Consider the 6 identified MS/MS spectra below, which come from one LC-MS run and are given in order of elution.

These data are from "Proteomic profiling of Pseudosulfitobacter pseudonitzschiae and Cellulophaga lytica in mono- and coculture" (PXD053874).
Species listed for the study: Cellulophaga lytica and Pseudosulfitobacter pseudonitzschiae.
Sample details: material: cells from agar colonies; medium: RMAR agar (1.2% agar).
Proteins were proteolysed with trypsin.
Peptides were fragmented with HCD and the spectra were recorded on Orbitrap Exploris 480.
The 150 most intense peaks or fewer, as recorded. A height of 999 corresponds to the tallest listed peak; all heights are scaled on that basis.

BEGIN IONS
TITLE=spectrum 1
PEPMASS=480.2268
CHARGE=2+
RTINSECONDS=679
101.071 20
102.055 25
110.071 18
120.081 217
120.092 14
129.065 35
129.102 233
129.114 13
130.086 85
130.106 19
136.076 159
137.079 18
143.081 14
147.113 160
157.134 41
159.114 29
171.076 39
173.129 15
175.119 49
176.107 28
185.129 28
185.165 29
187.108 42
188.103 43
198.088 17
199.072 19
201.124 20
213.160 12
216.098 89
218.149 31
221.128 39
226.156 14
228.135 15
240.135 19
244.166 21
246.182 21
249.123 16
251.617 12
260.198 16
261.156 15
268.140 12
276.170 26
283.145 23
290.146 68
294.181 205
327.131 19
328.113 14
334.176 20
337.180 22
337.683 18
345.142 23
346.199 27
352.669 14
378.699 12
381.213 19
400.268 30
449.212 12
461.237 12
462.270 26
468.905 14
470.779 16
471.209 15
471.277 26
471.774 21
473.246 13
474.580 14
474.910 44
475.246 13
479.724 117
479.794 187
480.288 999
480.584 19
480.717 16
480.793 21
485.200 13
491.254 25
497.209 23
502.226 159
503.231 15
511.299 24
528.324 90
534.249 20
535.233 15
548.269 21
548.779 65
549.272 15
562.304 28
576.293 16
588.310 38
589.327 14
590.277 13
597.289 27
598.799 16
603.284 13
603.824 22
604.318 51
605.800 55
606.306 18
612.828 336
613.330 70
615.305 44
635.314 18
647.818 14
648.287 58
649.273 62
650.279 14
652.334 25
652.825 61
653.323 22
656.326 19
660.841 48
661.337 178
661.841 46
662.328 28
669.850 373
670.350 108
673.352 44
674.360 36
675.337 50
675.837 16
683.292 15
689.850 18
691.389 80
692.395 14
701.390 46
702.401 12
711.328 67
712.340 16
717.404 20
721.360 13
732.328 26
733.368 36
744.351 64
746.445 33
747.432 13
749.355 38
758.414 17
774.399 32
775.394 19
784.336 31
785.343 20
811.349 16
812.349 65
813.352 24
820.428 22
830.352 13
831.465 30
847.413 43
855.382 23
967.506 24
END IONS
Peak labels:
y1 +R: 175.12
y2 +D: 290.15
y4 +PD: 502.23
y4++: 251.62
y5 +I: 615.31
y6 +E: 744.35
b2 +NT: 216.10
b3 +E: 345.14
y4-NH3: 485.20
b2-H2O: 198.09
b2-NH3: 199.07
b3-H2O: 327.13
b3-NH3: 328.11
a2: 188.10
immonium E: 102.06
immonium R: 129.11
y4 iso1: 503.23
Assignment: NTEIPDDR, 90%
Molecular formula: C38H62N12O17
Precursor mass error: +3.6 ppm
Cleavages seen: 5 of 7
Protein match: Endothelin-converting enzyme 1 (Celly_1578, F0RA58)
Protein's organism: Cellulophaga lytica
Order not fixed by the main ion series: N1-T2, P5-D6
Likely interfering peptide: TNTRFEYQRPK/3 at m/z 480.59, with y1 147.11, y2 244.17, y3 400.27, b4 473.25, y4 528.32, y5 691.39, b6 749.36, y6 820.43, y7 967.51

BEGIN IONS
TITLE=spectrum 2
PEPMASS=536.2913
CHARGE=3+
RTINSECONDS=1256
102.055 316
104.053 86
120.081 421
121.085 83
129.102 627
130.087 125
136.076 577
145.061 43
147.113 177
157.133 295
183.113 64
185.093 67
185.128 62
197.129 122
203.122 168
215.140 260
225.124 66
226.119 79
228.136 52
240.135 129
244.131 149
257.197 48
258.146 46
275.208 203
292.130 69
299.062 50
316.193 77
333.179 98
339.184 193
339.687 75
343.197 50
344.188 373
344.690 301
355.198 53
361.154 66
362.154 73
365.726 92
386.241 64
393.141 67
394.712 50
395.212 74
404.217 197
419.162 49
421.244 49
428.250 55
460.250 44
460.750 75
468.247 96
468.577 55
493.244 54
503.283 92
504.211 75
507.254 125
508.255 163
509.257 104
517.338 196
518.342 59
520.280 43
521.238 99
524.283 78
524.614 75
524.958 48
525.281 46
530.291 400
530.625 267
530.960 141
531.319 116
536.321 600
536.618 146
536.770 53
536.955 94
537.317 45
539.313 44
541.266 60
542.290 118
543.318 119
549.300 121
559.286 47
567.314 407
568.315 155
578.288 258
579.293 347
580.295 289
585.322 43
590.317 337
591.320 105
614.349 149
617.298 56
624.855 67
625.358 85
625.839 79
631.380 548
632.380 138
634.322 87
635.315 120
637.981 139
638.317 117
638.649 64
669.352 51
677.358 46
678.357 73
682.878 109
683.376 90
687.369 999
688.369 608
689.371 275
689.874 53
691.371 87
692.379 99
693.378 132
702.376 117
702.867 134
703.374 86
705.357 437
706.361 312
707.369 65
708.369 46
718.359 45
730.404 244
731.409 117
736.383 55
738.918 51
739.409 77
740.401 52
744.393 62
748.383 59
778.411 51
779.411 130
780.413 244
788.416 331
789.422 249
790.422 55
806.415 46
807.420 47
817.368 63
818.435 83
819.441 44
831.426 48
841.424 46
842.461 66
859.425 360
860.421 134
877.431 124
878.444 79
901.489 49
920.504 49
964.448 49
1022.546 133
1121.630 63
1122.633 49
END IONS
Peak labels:
y1 +K: 147.11
y2 +K: 275.21
y4 +LE: 517.34
y5 +N: 631.38
y5++: 316.19
y6++ +V: 365.73
y8 +YE: 1022.55
y9 +V: 1121.63
y10++ +K: 625.36
y11++ +D: 682.88
y12++ +L: 739.41
b5: 585.32
b6 +Y: 748.38
b7 +E: 877.43
y1-H2O: 129.10
y1-NH3: 130.09
y2-H2O: 257.20
y3-H2O: 386.24
y5-NH3: 614.35
y7-NH3: 842.46
y7-H2O++: 421.24
y12-H2O++: 730.40
b2-H2O: 225.12
b4-H2O: 468.25
b5-H2O: 567.31
b7-H2O: 859.43
a1: 102.06
a2: 215.14
parent-H2O+++: 530.29
int(DKV): 343.20
int(KVYE): 520.28
immonium Y: 136.08
y4 iso1: 518.34
parent-H2O+++ iso1: 530.63
parent-H2O+++ iso2: 530.96
b5-H2O iso1: 568.32
y5 iso1: 632.38
y11++ iso1: 683.38
b7-H2O iso1: 860.42
y9 iso1: 1122.63
Assignment: ELDKVYEVNLEKK, 90%
Molecular formula: C72H119N17O24
Precursor mass error: -5.8 ppm
Cleavages seen: 11 of 12
Protein match: Chromosome segregation protein (Celly_2408, F0RHF9)
Protein's organism: Cellulophaga lytica
Order not fixed by the main ion series: L10-E11
Likely interfering peptide: SGFSIAGSTSR/2 at m/z 535.27, with b2 145.06, b3 292.13, y5 507.25, y6 578.29, y7 691.37, y8 778.41

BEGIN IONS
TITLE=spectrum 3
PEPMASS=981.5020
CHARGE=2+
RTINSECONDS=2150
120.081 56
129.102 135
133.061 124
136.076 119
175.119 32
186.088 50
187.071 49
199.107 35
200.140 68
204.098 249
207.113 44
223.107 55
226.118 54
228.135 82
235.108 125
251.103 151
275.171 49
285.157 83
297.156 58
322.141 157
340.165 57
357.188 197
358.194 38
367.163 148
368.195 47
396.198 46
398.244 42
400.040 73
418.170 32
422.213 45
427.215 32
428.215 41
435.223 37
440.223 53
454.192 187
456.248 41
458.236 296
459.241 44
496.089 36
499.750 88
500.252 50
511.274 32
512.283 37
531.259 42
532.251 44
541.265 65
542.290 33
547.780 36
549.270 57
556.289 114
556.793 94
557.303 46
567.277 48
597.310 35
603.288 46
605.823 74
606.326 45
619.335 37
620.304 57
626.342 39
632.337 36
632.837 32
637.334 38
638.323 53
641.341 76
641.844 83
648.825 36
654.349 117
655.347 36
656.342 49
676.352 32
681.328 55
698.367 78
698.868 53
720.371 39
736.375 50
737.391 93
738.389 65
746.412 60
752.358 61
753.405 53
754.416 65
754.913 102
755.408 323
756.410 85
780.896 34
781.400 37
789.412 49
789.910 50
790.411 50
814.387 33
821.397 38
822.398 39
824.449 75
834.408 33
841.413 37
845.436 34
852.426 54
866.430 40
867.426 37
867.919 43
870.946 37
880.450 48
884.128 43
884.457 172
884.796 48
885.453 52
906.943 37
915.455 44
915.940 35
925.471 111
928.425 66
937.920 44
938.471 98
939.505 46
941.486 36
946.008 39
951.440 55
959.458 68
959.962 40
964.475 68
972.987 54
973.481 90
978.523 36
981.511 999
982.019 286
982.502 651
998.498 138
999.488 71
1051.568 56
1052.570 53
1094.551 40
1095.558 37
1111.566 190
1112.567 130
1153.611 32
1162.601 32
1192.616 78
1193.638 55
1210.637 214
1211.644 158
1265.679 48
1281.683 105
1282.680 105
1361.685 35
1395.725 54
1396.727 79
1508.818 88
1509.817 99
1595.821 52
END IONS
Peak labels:
y1 +N: 133.06
y2 +A: 204.10
y3 +Y: 367.16
y4 +S: 454.19
y5 +I: 567.28
y6 +N: 681.33
y7 +A: 752.36
b4: 357.19
b5 +T: 458.24
b7 +PT: 656.34
b8 +V: 755.41
b9 +E: 884.46
b10 +N: 998.50
b10++: 499.75
b11 +I: 1111.57
b11++: 556.29
b12 +V: 1210.64
b12++: 605.82
b13 +A: 1281.68
b13++: 641.34
b14 +N: 1395.73
b14++: 698.37
b15 +I: 1508.82
b15++: 754.91
b16 +S: 1595.82
b18++ +YA: 915.46
y2-H2O: 186.09
y2-NH3: 187.07
y5-H2O: 549.27
y8-NH3: 834.41
b4-NH3: 340.17
b5-H2O: 440.22
b7-H2O: 638.32
b8-H2O: 737.39
b9-H2O: 866.43
b11-NH3: 1094.55
b11-NH3++: 547.78
b12-H2O: 1192.62
b12-NH3: 1193.64
b12-NH3++: 597.31
b13-H2O++: 632.34
b16-H2O++: 789.41
b17-H2O++: 870.95
parent-NH3++: 972.99
int(TP): 199.11
int(NI-CO): 200.14
int(YA-CO): 207.11
int(SY-CO): 223.11
int(NI): 228.14
int(YA): 235.11
int(SY): 251.10
int(VAN): 285.16
int(SYA): 322.14
int(ISYA): 435.22
int(VENI): 456.25
int(PTVEN): 541.27
int(PTVENI): 654.35
immonium Y: 136.08
b4 iso1: 358.19
b5 iso1: 459.24
b10++ iso1: 500.25
b11++ iso1: 556.79
b12++ iso1: 606.33
b13-H2O++ iso1: 632.84
b13++ iso1: 641.84
int(PTVENI) iso1: 655.35
b14++ iso1: 698.87
b8-H2O iso1: 738.39
b8 iso1: 756.41
b16-H2O++ iso1: 789.91
b16-H2O++ iso2: 790.41
b9-H2O iso1: 867.43
b9 iso1: 885.45
parent-NH3++ iso1: 973.48
b11-NH3 iso1: 1095.56
b11 iso1: 1112.57
b12 iso1: 1211.64
b13 iso1: 1282.68
b14 iso1: 1396.73
b15 iso1: 1509.82
Assignment: GGNKTPTVENIVANISYAN, 99%
Molecular formula: C84H136N24O30
Precursor mass error: +2.1 ppm
Cleavages seen: 14 of 18
Protein match: RNA polymerase sigma-70 factor (Celly_0585, F0RAM7)
Protein's organism: Cellulophaga lytica
Order not fixed by the main ion series: G1-K4, P6-T7

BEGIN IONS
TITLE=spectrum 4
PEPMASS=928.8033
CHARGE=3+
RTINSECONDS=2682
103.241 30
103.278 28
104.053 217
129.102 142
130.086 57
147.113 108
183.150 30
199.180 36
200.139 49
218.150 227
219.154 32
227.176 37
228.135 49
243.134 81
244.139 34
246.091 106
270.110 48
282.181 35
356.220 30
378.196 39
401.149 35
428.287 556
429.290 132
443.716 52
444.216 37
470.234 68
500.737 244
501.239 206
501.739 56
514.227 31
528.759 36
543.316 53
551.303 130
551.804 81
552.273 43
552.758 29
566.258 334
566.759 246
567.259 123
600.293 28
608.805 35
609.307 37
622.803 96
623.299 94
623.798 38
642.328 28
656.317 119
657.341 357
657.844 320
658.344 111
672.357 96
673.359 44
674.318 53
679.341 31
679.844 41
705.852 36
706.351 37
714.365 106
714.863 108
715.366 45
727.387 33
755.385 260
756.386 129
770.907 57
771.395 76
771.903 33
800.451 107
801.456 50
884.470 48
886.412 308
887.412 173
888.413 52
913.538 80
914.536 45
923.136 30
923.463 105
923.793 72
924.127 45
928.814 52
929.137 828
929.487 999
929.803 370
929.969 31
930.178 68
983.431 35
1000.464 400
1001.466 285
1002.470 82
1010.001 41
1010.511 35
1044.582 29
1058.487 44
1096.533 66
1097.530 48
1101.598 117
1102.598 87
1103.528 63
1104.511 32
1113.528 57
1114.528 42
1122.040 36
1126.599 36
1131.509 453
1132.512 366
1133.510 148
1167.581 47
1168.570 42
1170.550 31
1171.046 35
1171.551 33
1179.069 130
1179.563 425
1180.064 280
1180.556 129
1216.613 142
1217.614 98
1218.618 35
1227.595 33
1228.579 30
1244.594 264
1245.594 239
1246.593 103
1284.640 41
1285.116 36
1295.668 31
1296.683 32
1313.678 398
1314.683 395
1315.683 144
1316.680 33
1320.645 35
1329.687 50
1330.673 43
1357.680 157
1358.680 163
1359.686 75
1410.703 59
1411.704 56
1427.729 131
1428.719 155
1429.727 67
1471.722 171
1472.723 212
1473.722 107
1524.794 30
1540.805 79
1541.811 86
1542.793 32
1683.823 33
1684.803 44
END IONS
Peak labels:
y1 +K: 147.11
y2 +A: 218.15
y4 +PI: 428.29
y5 +D: 543.32
y6 +E: 672.36
y7 +K: 800.45
y8 +L: 913.54
y9 +M: 1044.58
y10 +G: 1101.60
y10++: 551.30
y12 +PD: 1313.68
y12++: 657.34
y13 +N: 1427.73
y13++: 714.37
y14 +L: 1540.81
y14++: 770.91
b4: 470.23
b5 +W: 656.32
b6 +V: 755.39
b6++: 378.20
b7++ +M: 443.72
b8 +N: 1000.46
b8++: 500.74
b9 +M: 1131.51
b9++: 566.26
b10 +I: 1244.59
b10++: 622.80
b11 +L: 1357.68
b11++: 679.34
b12 +N: 1471.72
b20++: 1179.07
b21++ +P: 1227.60
y1-H2O: 129.10
y1-NH3: 130.09
y2-H2O: 200.14
y12-H2O: 1295.67
y13-NH3: 1410.70
y13-NH3++: 705.85
b20-NH3++: 1170.55
a6: 727.39
a11: 1329.69
int(IL-CO): 199.18
int(IL): 227.18
int(LN): 228.14
int(MN): 246.09
int(PDG): 270.11
int(PIA): 282.18
int(PDGM): 401.15
int(PDGMLK): 642.33
immonium M: 104.05
y2 iso1: 219.15
y4 iso1: 429.29
b7++ iso1: 444.22
b8++ iso1: 501.24
b8++ iso2: 501.74
y10++ iso1: 551.80
b9++ iso1: 566.76
b9++ iso2: 567.26
b10++ iso1: 623.30
b10++ iso2: 623.80
y12++ iso1: 657.84
y12++ iso2: 658.34
y6 iso1: 673.36
b11++ iso1: 679.84
y13-NH3++ iso1: 706.35
y13++ iso1: 714.86
y13++ iso2: 715.37
b6 iso1: 756.39
y7 iso1: 801.46
y8 iso1: 914.54
b8 iso1: 1001.47
b8 iso2: 1002.47
y10 iso1: 1102.60
b9 iso1: 1132.51
b9 iso2: 1133.51
b20-NH3++ iso1: 1171.05
b20-NH3++ iso2: 1171.55
b10 iso1: 1245.59
b10 iso2: 1246.59
y12-H2O iso1: 1296.68
y12 iso1: 1314.68
y12 iso2: 1315.68
y12 iso3: 1316.68
b11 iso1: 1358.68
b11 iso2: 1359.69
y13-NH3 iso1: 1411.70
b12 iso1: 1472.72
b12 iso2: 1473.72
y14 iso1: 1541.81
Assignment: RSPEWVMNMILNPDGMLKEDPIAK, 99%
Molecular formula: C122H198N32O36S3
Precursor mass error: +2.6 ppm
Cleavages seen: 19 of 23
Protein match: Cytochrome c class I (Celly_1057, F0RET1)
Protein's organism: Cellulophaga lytica
Order not fixed by the main ion series: R1-E4, P13-D14

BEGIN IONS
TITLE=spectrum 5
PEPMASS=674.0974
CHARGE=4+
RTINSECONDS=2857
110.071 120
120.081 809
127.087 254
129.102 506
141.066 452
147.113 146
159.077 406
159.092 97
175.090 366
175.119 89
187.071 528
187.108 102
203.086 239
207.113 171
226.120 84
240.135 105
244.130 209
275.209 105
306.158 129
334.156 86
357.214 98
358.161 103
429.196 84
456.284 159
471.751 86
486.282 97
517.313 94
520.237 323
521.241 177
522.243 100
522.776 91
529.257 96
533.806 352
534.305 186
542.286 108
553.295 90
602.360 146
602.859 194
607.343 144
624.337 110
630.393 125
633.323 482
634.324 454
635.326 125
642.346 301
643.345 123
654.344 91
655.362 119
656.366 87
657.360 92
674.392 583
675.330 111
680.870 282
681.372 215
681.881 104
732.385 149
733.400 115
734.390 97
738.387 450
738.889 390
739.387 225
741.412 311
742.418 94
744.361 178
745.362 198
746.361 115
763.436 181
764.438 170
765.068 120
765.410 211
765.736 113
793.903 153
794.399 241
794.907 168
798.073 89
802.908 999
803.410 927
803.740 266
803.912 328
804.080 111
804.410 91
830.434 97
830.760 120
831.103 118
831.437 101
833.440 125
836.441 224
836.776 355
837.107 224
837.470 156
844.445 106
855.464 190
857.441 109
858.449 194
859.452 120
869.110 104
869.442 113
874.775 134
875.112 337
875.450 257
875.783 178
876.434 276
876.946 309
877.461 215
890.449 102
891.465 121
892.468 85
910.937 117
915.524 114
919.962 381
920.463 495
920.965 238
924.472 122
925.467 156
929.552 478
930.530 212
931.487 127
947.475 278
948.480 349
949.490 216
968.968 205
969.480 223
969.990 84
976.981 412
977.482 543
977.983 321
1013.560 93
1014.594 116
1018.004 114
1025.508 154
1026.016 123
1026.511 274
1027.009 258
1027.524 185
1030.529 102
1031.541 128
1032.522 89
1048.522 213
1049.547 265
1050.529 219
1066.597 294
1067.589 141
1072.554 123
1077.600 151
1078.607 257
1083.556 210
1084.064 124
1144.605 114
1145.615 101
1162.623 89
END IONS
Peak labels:
y1 +K: 147.11
y2 +K: 275.21
y4 +NQ: 517.31
y5 +L: 630.39
y8 +GEI: 929.55
y9 +H: 1066.60
y9++: 533.81
y10++ +F: 607.34
y11++ +F: 680.87
y12++ +D: 738.39
y13++ +E: 802.91
y14++ +F: 876.43
y15++ +S: 919.96
y16++ +N: 976.98
y17++ +V: 1026.51
y19+++ +KL: 765.07
y21+++ +VD: 836.44
y22+++ +D: 874.78
b2 +AD: 187.07
b5 +VDK: 529.26
b6 +L: 642.35
b7 +V: 741.41
b8 +N: 855.46
b9++ +S: 471.75
y1-H2O: 129.10
y13-H2O++: 793.90
y13-NH3++: 794.40
y15-H2O++: 910.94
y17-NH3++: 1018.00
b6-H2O: 624.34
b9-H2O: 924.47
b9-NH3: 925.47
a2: 159.08
int(DK): 244.13
int(DKL): 357.21
int(VDKL): 456.28
immonium H: 110.07
immonium F: 120.08
y9++ iso1: 534.31
b6 iso1: 643.35
y11++ iso1: 681.37
y12++ iso1: 738.89
y12++ iso2: 739.39
b7 iso1: 742.42
y13-NH3++ iso1: 794.91
y13++ iso1: 803.41
y13++ iso2: 803.91
y13++ iso3: 804.41
y21+++ iso1: 836.78
y21+++ iso2: 837.11
y22+++ iso1: 875.11
y22+++ iso2: 875.45
y22+++ iso3: 875.78
y15++ iso1: 920.46
y15++ iso2: 920.97
y16++ iso1: 977.48
y16++ iso2: 977.98
y17++ iso1: 1027.01
Assignment: ADVDKLVNSFEDFFHGEILNQKK, 99%
Molecular formula: C122H185N31O38
Precursor mass error: +4.0 ppm
Cleavages seen: 18 of 22
Protein match: ABC transporter related protein (Celly_1383, F0RHU6)
Protein's organism: Cellulophaga lytica
Order not fixed by the main ion series: V3-D4, G16-I18, N20-Q21
Likely interfering peptide: AMLEDIAILTGGTVISEER/3 at m/z 673.36, with y1 175.12, b2 203.09, y4 520.24, y5 633.32, y6 732.39, b7 744.36, y7 833.44, b8 857.44, y9 947.48, y10 1048.52

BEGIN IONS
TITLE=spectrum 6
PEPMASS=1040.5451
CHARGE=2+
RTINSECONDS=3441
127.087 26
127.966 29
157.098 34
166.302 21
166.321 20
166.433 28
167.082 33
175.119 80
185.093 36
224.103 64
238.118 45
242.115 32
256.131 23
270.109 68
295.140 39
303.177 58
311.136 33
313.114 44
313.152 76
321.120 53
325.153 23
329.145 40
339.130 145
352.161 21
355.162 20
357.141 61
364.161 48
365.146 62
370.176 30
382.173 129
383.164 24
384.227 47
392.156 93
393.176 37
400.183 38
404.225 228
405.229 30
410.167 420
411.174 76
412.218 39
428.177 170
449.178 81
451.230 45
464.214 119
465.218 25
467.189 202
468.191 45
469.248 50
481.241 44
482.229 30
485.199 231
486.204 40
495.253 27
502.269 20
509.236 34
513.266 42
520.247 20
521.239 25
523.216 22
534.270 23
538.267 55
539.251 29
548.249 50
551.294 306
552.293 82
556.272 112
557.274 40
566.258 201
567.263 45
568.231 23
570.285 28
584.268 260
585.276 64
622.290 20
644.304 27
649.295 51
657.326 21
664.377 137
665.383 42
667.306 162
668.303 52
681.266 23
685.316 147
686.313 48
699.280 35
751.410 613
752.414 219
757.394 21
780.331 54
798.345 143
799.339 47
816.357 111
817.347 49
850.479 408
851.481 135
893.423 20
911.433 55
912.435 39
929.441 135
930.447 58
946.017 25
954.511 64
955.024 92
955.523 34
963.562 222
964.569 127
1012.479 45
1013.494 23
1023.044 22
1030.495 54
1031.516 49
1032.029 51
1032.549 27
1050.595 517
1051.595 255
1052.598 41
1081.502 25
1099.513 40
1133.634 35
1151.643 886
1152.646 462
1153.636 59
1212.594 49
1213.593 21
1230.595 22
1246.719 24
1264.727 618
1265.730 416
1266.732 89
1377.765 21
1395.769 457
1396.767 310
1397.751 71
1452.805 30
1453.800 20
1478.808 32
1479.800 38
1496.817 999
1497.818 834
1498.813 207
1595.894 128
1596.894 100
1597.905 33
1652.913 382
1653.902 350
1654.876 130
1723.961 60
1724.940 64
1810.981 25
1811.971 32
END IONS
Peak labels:
y1 +R: 175.12
y2 +Q: 303.18
y3 +T: 404.23
y4 +F: 551.29
y5 +L: 664.38
y6 +S: 751.41
y7 +V: 850.48
y8 +L: 963.56
y9 +S: 1050.60
y10 +T: 1151.64
y11 +L: 1264.73
y12 +M: 1395.77
y13 +T: 1496.82
y14 +V: 1595.89
y15 +G: 1652.91
y17 +SA: 1810.98
y18++ +P: 954.51
b3 +DGP: 270.11
b4 +S: 357.14
b5 +A: 428.18
b6 +G: 485.20
b7 +V: 584.27
b8 +T: 685.32
b9 +M: 816.36
b10 +L: 929.44
b11 +T: 1030.50
b13 +SL: 1230.60
y4-NH3: 534.27
y10-H2O: 1133.63
y11-H2O: 1246.72
y12-H2O: 1377.77
y13-H2O: 1478.81
y13-NH3: 1479.80
b4-H2O: 339.13
b5-H2O: 410.17
b6-H2O: 467.19
b7-H2O: 566.26
b8-H2O: 667.31
b9-H2O: 798.35
b10-H2O: 911.43
b11-H2O: 1012.48
b12-H2O: 1099.51
b13-H2O: 1212.59
a3: 242.12
a4: 329.15
a5: 400.18
a7: 556.27
int(GV): 157.10
int(PS-H2O): 167.08
int(PS): 185.09
int(PSA-H2O): 238.12
int(PSA): 256.13
int(GPSA): 313.15
int(PSAGV): 412.22
int(PSAGVT): 513.27
y3 iso1: 405.23
b5-H2O iso1: 411.17
b6-H2O iso1: 468.19
b6 iso1: 486.20
y4 iso1: 552.29
a7 iso1: 557.27
b7-H2O iso1: 567.26
b7 iso1: 585.28
y5 iso1: 665.38
b8-H2O iso1: 668.30
y6 iso1: 752.41
y7 iso1: 851.48
b10-H2O iso1: 912.44
b10 iso1: 930.45
y8 iso1: 964.57
y9 iso1: 1051.60
y9 iso2: 1052.60
y10 iso1: 1152.65
b13-H2O iso1: 1213.59
y11 iso1: 1265.73
y11 iso2: 1266.73
y12 iso1: 1396.77
y13 iso1: 1497.82
y13 iso2: 1498.81
y14 iso1: 1596.89
y14 iso2: 1597.91
y15 iso1: 1653.90
y17 iso1: 1811.97
Assignment: DGPSAGVTMLTSLVSLFTQR, 99%
Molecular formula: C90H150N24O30S
Precursor mass error: +4.1 ppm
Cleavages seen: 18 of 19
Protein match: Lon protease (lon, F0RGJ1)
Protein's organism: Cellulophaga lytica
Order not fixed by the main ion series: D1-G2